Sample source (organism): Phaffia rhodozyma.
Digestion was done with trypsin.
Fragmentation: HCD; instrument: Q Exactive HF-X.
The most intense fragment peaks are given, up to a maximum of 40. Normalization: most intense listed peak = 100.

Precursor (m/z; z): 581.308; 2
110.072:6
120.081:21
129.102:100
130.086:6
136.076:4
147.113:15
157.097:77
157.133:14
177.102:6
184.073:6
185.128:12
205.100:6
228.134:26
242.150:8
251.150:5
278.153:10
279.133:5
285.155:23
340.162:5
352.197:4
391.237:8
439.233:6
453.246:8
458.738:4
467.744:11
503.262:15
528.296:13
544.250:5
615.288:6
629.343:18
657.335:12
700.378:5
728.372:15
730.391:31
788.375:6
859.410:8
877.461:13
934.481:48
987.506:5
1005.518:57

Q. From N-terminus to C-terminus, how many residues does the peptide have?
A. 10 residues in total.

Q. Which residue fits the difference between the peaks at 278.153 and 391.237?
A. The two peaks differ by 113.084; this matches leucine or isoleucine (L/I), residue mass 113.084.

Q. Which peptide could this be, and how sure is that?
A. [+43.0058]-IAGFTTHLMK
Reliability: highly likely, 90%

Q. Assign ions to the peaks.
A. 110.072 -> H immonium, 120.081 -> F immonium, 129.102 -> a1, 130.086 -> y1-NH3, 147.113 -> y1, 157.097 -> b1, 228.134 -> b2, 251.150 -> int(HL), 278.153 -> y2, 285.155 -> b3, 340.162 -> int(TTH), 352.197 -> int(THL), 391.237 -> y3, 439.233 -> y7++, 453.246 -> int(TTHL), 458.738 -> y8-H2O++, 467.744 -> y8++, 503.262 -> y9++, 528.296 -> y4, 629.343 -> y5, 730.391 -> y6, 877.461 -> y7, 934.481 -> y8, 987.506 -> y9-H2O, 1005.518 -> y9